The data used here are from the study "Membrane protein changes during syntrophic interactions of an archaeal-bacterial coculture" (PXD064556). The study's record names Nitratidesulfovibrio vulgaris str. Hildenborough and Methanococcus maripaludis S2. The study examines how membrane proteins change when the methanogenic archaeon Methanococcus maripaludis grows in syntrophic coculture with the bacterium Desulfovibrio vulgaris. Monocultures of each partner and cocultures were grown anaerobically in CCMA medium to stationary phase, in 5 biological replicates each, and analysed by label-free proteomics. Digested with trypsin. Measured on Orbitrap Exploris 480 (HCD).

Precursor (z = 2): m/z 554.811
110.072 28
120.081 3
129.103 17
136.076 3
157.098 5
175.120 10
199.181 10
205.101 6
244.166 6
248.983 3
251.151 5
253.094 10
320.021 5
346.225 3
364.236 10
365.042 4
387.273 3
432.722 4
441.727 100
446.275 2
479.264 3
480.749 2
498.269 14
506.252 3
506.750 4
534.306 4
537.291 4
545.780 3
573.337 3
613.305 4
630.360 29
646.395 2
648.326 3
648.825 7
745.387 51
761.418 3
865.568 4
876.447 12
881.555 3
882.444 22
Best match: LLHDGGELVR
ID confidence: 99%
Modified residues: none
Formula: C48H81N15O15
Matched intensity: 72%
Bond coverage: 7 of 9
Protein's organism: Nitratidesulfovibrio vulgaris
Measured neutral mass: 1107.607 Da
Peak labels:
175.120 → y1 +R
387.273 → y3 +LV
573.337 → y5 +GE
630.360 → y6 +G
745.387 → y7 +D
882.444 → y8 +H
441.727 → y8^2
498.269 → y9^2 +L
364.236 → b3 +LLH
479.264 → b4 +D
432.722 → y8-18^2
346.225 → b3-18
199.181 → a2
251.151 → internal LH
253.094 → internal HD
110.072 → imm(H)
Looks chimeric with: TMDDTVVATR, 2+, precursor 554.77. Ions: y4 446.275, y6 646.395, y7 761.418, y8 876.447